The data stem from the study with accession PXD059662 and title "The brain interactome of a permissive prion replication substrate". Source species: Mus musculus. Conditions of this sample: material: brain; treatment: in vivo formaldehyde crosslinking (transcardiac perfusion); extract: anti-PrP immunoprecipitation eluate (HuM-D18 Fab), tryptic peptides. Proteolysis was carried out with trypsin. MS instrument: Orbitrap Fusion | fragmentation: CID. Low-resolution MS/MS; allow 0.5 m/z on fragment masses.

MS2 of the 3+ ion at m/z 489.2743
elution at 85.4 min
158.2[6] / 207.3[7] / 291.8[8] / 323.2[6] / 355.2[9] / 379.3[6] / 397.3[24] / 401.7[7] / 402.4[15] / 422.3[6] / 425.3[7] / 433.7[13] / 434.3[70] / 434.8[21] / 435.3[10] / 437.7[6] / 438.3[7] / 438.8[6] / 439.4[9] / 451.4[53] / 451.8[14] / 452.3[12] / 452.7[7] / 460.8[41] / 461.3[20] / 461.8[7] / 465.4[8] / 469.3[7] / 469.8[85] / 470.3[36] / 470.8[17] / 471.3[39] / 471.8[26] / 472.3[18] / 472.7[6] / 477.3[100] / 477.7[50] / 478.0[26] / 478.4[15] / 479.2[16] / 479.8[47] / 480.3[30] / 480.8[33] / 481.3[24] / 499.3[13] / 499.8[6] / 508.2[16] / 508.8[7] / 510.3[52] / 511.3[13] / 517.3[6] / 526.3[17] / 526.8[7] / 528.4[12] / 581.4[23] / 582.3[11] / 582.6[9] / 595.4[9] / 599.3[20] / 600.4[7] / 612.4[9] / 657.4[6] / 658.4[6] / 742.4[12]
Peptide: EITALAPSTMK(itraq8) (prob. 99%)
Modifications: an iTRAQ 8-plex tag on K11; Mass error: -10.5 ppm; Share of listed intensity explained: 26%; Cleavages seen: 5 of 10; Precursor neutral mass: 1464.801 Da; Residues the ladder does not order: E1-I2, T3-A4, P7-M10
Identified fragments: b4-H2O (397.3), y5^2 (434.3), y1 (451.4), y6^2 (469.8), b10-H2O^2 (499.3), b10^2 (508.2), y7^2 (526.3), b5 (528.4), b6 (599.3), b6 isotope (600.4), y9^2 (612.4)